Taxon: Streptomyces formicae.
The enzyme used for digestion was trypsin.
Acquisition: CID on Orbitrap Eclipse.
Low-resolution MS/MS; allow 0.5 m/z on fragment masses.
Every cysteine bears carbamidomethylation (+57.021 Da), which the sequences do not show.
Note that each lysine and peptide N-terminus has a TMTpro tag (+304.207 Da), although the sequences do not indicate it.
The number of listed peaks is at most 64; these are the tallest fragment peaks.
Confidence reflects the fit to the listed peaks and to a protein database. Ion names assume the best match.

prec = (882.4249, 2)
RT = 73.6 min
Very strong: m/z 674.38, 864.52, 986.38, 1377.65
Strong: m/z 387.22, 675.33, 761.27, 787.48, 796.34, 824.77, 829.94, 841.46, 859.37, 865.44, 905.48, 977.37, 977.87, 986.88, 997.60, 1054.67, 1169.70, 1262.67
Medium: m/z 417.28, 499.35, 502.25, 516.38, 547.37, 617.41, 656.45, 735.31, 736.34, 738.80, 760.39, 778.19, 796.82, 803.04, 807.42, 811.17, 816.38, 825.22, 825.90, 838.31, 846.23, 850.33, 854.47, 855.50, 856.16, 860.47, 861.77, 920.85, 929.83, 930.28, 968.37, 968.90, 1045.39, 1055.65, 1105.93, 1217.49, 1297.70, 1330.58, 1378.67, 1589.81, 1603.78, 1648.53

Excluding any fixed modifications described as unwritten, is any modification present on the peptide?
The answer is no.

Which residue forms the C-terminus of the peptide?
Arginine [R].

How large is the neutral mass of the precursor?
1762.835 Da, which is the difference m/z − 1.00728 multiplied by 2.

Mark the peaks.
mz,ion
387.22,y3
502.25,y4
617.41,y5
859.37,y7
516.38,y9++
1217.49,y10
1330.58,y11
547.37,b2
905.48,b5
1262.67,b8
1377.65,b9
1589.81,b11
860.47,y7 iso1
1378.67,b9 iso1

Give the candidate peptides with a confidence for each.
ELWGDEIDDPDR
How sure: 0.99
Lower-ranked matches: none in contention

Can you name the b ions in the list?
b2, b5, b8, b9 and b11.

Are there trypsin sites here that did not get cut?
The peptide contains none.

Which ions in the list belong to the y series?
y3, y4, y5, y7, y9, y10 and y11.